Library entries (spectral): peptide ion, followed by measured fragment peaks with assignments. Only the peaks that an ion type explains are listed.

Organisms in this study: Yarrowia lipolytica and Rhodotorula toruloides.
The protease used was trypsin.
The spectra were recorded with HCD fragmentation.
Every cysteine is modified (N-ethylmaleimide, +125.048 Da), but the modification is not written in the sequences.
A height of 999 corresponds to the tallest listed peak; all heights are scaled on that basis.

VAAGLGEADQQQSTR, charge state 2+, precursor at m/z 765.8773
143.117 | 49 <a2>
171.112 | 143 <b2>
228.133 | 59 <int(GLG)>
242.148 | 275 <b3>
299.170 | 102 <b4>
313.186 | 95 <int(AAGL)>
363.198 | 95 <y3>
384.260 | 143 <a5>
412.253 | 70 <b5>
491.258 | 73 <y4>
619.322 | 95 <y5>
730.362 | 200 <y6-17>
756.873 | 99 <precursor-18^2>
862.401 | 209 <y7>
933.438 | 378 <y8>
1062.488 | 174 <y9>
1119.500 | 999 <y10>
1232.574 | 117 <y11>
1289.619 | 140 <y12>
1360.620 | 91 <y13>
Certainty: confident, 99%

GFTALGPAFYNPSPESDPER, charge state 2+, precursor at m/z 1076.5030
120.080 | 27 <F immonium>
169.096 | 38 <int(PA)>
175.118 | 86 <y1>
177.102 | 46 <a2>
205.097 | 43 <b2>
288.134 | 140 <b3-18>
306.144 | 128 <b3>
359.170 | 278 <b4-18>
377.180 | 186 <b4>
401.214 | 577 <y3>
462.270 | 115 <a5>
472.255 | 94 <b5-18>
490.265 | 108 <b5>
519.288 | 63 <a6>
529.277 | 99 <b6-18>
547.288 | 81 <b6>
603.272 | 86 <y5>
697.370 | 84 <b8-18>
803.361 | 339 <y14^2>
829.368 | 305 <y7>
831.873 | 333 <y15^2>
844.433 | 71 <b9-18>
862.443 | 66 <b9>
888.416 | 130 <y16^2>
916.402 | 83 <y8>
923.932 | 76 <y17^2>
974.452 | 47 <y18^2>
1013.451 | 999 <y9>
1025.504 | 97 <b10>
1067.494 | 107 <precursor-18^2>
1122.515 | 51 <b11-17>
1127.497 | 575 <y10>
1139.558 | 87 <b11>
1290.558 | 586 <y11>
1437.627 | 244 <y12>
1605.716 | 646 <y14>
1662.737 | 754 <y15>
1775.806 | 85 <y16>
Certainty: confident, 99%

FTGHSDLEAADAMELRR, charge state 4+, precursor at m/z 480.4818
110.070 | 202 <H immonium>
120.079 | 753 <F immonium>
159.077 | 23 <int(TG)>
175.118 | 127 <y1>
195.086 | 100 <int(GH)>
215.138 | 35 <int(LE-28)>
221.127 | 117 <a2>
222.654 | 64 <y3^2>
243.134 | 48 <int(LE)>
249.122 | 45 <b2>
258.110 | 41 <int(AAD)>
323.135 | 70 <b6^2>
340.123 | 39 <int(HSD)>
352.697 | 36 <y5^2>
388.216 | 626 <y6^2>
397.145 | 44 <int(GHSD)>
427.277 | 32 <y3-17>
444.305 | 39 <y3>
445.730 | 364 <y7^2>
516.768 | 999 <y9^2>
538.596 | 261 <y14^3>
556.319 | 59 <y4-17>
557.603 | 164 <y15^3>
572.284 | 152 <y10-18^2>
581.290 | 451 <y10^2>
591.286 | 428 <y16^3>
627.254 | 85 <b6-18>
637.834 | 160 <y11^2>
645.264 | 187 <b6>
687.370 | 78 <y5-17>
695.346 | 171 <y12^2>
729.856 | 95 <y13-18^2>
738.862 | 477 <y13^2>
740.329 | 105 <b7-18>
758.354 | 202 <b7>
887.398 | 100 <b8>
Certainty: confident, 99%

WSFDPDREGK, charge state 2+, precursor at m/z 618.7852
120.080 | 159 <F immonium>
129.102 | 39 <y1-18>
130.085 | 32 <y1-17>
147.113 | 50 <y1>
159.091 | 481 <W immonium>
204.133 | 95 <y2>
246.123 | 48 <a2>
256.108 | 60 <b2-18>
274.119 | 237 <b2>
351.185 | 67 <y6^2>
403.178 | 93 <b3-18>
482.233 | 147 <y8^2>
489.278 | 94 <y4>
525.750 | 165 <y9^2>
536.222 | 195 <b4>
609.789 | 85 <precursor-18^2>
610.277 | 486 <precursor-17^2>
683.354 | 53 <y6-18>
701.364 | 999 <y6>
816.392 | 257 <y7>
963.461 | 444 <y8>
1032.482 | 48 <y9-18>
1033.457 | 56 <b8>
1050.496 | 367 <y9>
Certainty: confident, 99%